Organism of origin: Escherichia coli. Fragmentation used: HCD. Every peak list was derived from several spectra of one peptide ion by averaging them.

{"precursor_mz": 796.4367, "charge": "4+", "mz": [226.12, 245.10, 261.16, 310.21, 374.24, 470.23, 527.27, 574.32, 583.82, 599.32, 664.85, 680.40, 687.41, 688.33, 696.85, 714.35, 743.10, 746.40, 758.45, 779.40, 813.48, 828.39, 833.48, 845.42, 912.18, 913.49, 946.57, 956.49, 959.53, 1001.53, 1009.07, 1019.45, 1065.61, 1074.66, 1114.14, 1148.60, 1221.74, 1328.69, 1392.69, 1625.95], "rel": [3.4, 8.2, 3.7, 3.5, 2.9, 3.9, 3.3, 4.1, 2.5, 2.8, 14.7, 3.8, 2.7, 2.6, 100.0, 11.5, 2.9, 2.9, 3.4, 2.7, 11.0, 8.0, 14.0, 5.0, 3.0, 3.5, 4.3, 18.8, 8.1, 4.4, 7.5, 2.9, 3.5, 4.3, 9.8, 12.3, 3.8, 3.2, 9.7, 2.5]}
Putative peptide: VLRDDDNKPLVYEPGLHFKIPFIETVK
Estimated confidence: good, 90%
Bonds covered: 12 of 26
What each peak is: 833.48 y7, 946.57 y8, 1074.66 y9, 1221.74 y10, 1625.95 y14, 813.48 y14++, 959.53 y16++, 1009.07 y17++, 1065.61 y18++, 1114.14 y19++, 743.10 y19+++, 599.32 b5, 714.35 b6, 828.39 b7, 956.49 b8, 527.27 b9++, 583.82 b10++, 779.40 b13++, 746.40 b19+++, 470.23 b8-NH3++, 261.16 FI internal, 310.21 PLV internal, 680.40 PGLHFK internal